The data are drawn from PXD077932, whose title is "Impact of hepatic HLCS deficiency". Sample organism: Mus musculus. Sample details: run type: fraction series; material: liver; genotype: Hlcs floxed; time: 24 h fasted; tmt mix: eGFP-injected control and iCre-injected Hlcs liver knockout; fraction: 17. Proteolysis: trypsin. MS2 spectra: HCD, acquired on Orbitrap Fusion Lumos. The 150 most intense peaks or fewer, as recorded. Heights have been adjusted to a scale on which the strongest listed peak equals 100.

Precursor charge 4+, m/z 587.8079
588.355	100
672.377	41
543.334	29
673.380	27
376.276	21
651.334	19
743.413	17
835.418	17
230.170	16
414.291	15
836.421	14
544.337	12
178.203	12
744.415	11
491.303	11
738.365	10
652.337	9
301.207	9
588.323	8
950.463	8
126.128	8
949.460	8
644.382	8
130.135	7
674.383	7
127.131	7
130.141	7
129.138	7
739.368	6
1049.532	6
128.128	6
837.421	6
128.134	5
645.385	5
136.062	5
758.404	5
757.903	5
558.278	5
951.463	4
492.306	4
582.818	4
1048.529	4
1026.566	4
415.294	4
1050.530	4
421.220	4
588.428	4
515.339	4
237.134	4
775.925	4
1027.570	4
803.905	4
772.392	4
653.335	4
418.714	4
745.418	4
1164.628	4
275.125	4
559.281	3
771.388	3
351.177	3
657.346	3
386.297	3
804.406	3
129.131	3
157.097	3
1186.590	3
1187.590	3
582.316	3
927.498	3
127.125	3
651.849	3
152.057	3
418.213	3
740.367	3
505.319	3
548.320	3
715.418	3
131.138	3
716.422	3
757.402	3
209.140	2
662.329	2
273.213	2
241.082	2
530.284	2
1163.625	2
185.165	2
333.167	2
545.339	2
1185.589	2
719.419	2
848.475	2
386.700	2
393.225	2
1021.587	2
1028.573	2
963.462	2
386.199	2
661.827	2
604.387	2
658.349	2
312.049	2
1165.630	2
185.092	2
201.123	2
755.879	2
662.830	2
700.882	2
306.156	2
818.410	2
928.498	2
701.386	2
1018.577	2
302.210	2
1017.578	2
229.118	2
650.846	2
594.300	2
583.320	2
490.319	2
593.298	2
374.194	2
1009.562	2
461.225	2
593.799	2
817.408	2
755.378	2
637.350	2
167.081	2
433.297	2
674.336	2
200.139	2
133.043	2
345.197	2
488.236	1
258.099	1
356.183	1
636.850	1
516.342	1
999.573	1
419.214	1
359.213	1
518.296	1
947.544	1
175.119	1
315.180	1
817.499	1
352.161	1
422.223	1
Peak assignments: 491.303 = y2 | 651.334 = y3 | 738.365 = y4 | 835.418 = y5 | 418.213 = y5^2 | 949.460 = y6 | 1048.529 = y7 | 1185.589 = y8 | 593.298 = y8^2 | 661.827 = y9^2 | 301.207 = b1 | 414.291 = b2 | 543.334 = b3 | 672.377 = b4 | 743.413 = b5 | 927.498 = b7 | 1026.566 = b8 | 1163.625 = b9 | 582.316 = b9^2 | 650.846 = b10^2 | 757.402 = b12^2 | 817.408 = y5-H2O | 273.213 = a1 | 386.297 = a2 | 515.339 = a3 | 644.382 = a4 | 715.418 = a5 | 157.097 = int(PS-CO) | 167.081 = int(PS-H2O) | 185.092 = int(PS) | 209.140 = int(VH-CO) | 237.134 = int(VH) | 275.125 = int(HH) | 351.177 = int(HVN) | 374.194 = int(VHH) | 421.220 = int(PSVH) | 461.225 = int(SVHH) | 488.236 = int(HHVN) | 518.296 = int(C[+57.0215]K[+229.1629]) | 558.278 = int(PSVHH) | 657.346 = int(PSVHHV) | 133.043 = imm C(cam) | 230.170 = cleaved tag | 126.128 = tag reporter | 127.125 = tag reporter | 127.131 = tag reporter | 128.128 = tag reporter | 128.134 = tag reporter | 129.131 = tag reporter | 129.138 = tag reporter | 130.135 = tag reporter | 130.141 = tag reporter | 131.138 = tag reporter | 302.210 = b1 13C | 415.294 = b2 13C | 422.223 = int(PSVH) 13C | 492.306 = y2 13C | 516.342 = a3 13C | 544.337 = b3 13C | 545.339 = b3 13C2 | 559.281 = int(PSVHH) 13C | 593.799 = y8^2 13C | 594.300 = y8^2 13C2 | 645.385 = a4 13C | 652.337 = y3 13C | 653.335 = y3 13C2 | 658.349 = int(PSVHHV) 13C | 662.329 = y9^2 13C | 662.830 = y9^2 13C2 | 673.380 = b4 13C | 674.383 = b4 13C2 | 739.368 = y4 13C | 740.367 = y4 13C2 | 744.415 = b5 13C | 745.418 = b5 13C2 | 757.903 = b12^2 13C | 758.404 = b12^2 13C2 | 836.421 = y5 13C | 837.421 = y5 13C2 | 928.498 = b7 13C | 950.463 = y6 13C | 951.463 = y6 13C2 | 1027.570 = b8 13C | 1028.573 = b8 13C2 | 1186.590 = y8 13C | 1187.590 = y8 13C2
Best candidate: [+229.1629]-AIEEAPSVHHVNPSC[+57.0215]K[+229.1629]D, 0.99
PTMs: a TMT 6/10/11-plex tag on the N-terminus, carbamidomethylation on C15 and a TMT 6/10/11-plex tag on K16
Chemical formula: C95[13C]8H164N26[15N]2O32S
Calculated mass: 2347.1996 Da
Precursor error: +1.2 ppm
Backbone bonds with an ion: 14 of 16
Taxon: Mus musculus
Residues whose order the peaks leave open: P6-S7, K16-D17